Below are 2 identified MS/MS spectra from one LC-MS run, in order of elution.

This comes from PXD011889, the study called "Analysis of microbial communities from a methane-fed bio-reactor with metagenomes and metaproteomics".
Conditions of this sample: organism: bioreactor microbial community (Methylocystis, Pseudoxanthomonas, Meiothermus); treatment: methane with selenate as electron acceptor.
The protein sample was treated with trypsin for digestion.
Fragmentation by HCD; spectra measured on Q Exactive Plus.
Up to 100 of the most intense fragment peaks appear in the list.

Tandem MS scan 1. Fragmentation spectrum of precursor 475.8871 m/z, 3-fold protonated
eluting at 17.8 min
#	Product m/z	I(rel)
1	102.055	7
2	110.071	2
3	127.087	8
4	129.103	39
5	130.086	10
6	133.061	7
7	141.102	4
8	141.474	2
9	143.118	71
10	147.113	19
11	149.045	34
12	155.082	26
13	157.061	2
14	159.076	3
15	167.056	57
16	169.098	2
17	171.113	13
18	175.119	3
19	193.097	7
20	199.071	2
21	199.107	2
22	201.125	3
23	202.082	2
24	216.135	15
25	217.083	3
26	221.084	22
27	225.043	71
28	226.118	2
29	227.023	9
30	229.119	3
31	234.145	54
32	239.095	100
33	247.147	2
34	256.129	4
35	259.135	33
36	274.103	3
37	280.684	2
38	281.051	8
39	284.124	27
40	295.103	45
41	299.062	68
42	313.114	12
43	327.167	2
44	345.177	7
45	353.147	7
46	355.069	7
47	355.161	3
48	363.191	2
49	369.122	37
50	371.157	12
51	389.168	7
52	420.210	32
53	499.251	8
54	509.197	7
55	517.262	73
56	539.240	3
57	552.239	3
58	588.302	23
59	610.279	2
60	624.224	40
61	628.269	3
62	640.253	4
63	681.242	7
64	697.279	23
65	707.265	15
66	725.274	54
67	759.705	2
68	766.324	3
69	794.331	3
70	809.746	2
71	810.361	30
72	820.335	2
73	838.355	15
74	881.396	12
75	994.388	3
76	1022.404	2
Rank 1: GLSNDDTIAPGESK with a sodium ion in place of a proton (+21.982 Da) (unlocalised) 90%
What each peak is: 147.113 [y(1)] | 234.145 [y(2)] | 363.191 [y(3)] | 420.210 [y(4)] | 517.262 [y(5)] | 259.135 [y(5)^2] | 588.302 [y(6)] | 628.269 [y(12)^2] | 171.113 [b(2)] | 509.197 [b(5)] | 624.224 [b(6)] | 725.274 [b(7)] | 838.355 [b(8)] | 129.103 [y(1)-H2O] | 130.086 [y(1)-NH3] | 216.135 [y(2)-H2O] | 345.177 [y(3)-H2O] | 499.251 [y(5)-H2O] | 355.161 [b(4)-NH3] | 707.265 [b(7)-H2O] | 143.118 [a(2)] | 697.279 [a(7)] | 810.361 [a(8)] | 226.118 [int APG] | 274.103 [int GES] | 284.124 [int PGE] | 371.157 [int PGES] | 102.055 [imm. E]

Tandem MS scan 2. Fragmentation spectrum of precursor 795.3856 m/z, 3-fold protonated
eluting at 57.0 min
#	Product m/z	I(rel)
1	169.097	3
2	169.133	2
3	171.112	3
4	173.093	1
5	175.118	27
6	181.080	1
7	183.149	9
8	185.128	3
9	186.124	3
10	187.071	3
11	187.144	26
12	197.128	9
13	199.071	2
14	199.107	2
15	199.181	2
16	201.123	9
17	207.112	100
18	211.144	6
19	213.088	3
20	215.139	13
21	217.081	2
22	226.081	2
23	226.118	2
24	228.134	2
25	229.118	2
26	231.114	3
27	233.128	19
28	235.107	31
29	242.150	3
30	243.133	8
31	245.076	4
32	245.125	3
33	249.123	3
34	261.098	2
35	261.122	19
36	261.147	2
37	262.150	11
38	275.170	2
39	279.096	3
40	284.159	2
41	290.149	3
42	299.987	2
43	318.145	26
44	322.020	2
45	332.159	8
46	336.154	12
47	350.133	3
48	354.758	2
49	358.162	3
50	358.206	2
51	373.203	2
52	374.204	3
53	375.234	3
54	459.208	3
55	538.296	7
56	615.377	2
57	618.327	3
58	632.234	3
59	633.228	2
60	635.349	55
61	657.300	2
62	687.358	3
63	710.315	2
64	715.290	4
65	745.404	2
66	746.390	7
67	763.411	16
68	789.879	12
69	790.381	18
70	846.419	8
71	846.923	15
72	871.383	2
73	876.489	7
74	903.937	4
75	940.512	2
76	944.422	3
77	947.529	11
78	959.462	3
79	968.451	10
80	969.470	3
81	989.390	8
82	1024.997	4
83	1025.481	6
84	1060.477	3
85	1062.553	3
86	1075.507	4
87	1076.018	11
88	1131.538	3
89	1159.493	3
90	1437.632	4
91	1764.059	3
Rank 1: SFTLEDLPYAYDALQPYLSR with a sodium ion in place of a proton (+21.982 Da) (unlocalised) 90%
What each peak is: 175.118 [y(1)] | 262.150 [y(2)] | 375.234 [y(3)] | 538.296 [y(4)] | 635.349 [y(5)] | 763.411 [y(6)] | 876.489 [y(7)] | 947.529 [y(8)] | 789.879 [y(13)^2] | 846.419 [y(14)^2] | 903.937 [y(15)^2] | 968.451 [y(16)^2] | 1024.997 [y(17)^2] | 235.107 [b(2)] | 336.154 [b(3)] | 245.125 [y(2)-NH3] | 358.206 [y(3)-NH3] | 618.327 [y(5)-NH3] | 745.404 [y(6)-H2O] | 373.203 [y(6)-H2O^2] | 318.145 [b(3)-H2O] | 207.112 [a(2)] | 183.149 [int LP-CO] | 185.128 [int AL] | 187.144 [int TL-CO] | 197.128 [int TL-H2O] | 201.123 [int LS] | 211.144 [int LP] | 215.139 [int TL] | 217.081 [int ED-CO] | 226.118 [int QP] | 229.118 [int DL] | 231.114 [int FT-H2O] | 233.128 [int PY-CO] | 242.150 [int LQ] | 243.133 [int LE] | 245.076 [int ED] | 249.123 [int FT] | 261.122 [int PY] | 332.159 [int PYA] | 358.162 [int LED] | 374.204 [int LPY] | 459.208 [int TLED] | 632.234 [int PYAYD(na)] | 790.381 [y(13)^2 13C] | 846.923 [y(14)^2 13C]